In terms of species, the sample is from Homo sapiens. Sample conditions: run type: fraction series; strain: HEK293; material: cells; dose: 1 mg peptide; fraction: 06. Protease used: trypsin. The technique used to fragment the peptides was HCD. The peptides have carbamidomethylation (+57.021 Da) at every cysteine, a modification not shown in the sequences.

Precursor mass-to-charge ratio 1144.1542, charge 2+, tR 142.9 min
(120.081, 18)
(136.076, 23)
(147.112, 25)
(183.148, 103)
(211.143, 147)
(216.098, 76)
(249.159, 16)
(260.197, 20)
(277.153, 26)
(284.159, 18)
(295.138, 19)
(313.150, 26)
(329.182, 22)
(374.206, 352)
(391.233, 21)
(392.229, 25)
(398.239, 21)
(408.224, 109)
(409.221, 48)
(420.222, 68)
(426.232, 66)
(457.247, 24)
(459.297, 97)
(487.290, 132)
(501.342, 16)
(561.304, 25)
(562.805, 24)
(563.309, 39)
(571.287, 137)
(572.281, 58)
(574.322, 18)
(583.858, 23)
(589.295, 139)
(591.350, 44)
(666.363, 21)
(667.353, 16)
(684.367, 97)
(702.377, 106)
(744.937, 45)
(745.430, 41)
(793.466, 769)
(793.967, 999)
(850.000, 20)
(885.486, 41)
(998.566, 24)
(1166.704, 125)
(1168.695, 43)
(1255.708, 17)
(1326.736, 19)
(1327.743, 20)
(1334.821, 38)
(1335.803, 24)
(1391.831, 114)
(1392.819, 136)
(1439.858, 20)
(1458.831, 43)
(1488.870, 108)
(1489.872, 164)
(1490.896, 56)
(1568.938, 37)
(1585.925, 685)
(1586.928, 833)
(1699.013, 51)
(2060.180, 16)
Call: SQPLYLPPGPAPPSALLSGLALK (confidence 0.99)
Calculated monoisotopic mass: 2286.2988 Da
Precursor mass error: -2.1 ppm
Bond coverage: 12 of 22
Protein match: Protein PRRC2A (PRRC2A, P48634)
Position in protein: 1876-1898
Protein's organism: Homo sapiens
Order not shown by the fragments: S1-Q2, P10-A11, P12-S18, G19-A21
Matched peaks: y_17++ 13C at 793.967; y_17 13C at 1586.928; y_17++ at 793.466; y_17 at 1585.925; internal PLY at 374.206; y_16 13C at 1489.872; internal PL at 211.143; b_5 at 589.295; b_5-H2O at 571.287; internal PLYL at 487.290; y_12 at 1166.704; y_15 at 1391.831; b_4-H2O at 408.224; y_16 at 1488.870; b_6 at 702.377; internal PL-CO at 183.148; b_6-H2O at 684.367; b_2 at 216.098; internal PPGPA at 420.222; b_4 at 426.232; y_18 at 1699.013; y_16++ at 744.937; y_14 at 1334.821; internal LY at 277.153; b_3 at 313.150; a_5 at 561.304; y_1 at 147.112; Y immonium at 136.076; y_12++ at 583.858; internal SGLA at 329.182; a_4 at 398.239; y_18++ at 850.000; y_2 at 260.197; b_3-H2O at 295.138; internal LY-CO at 249.159; y_5 at 501.342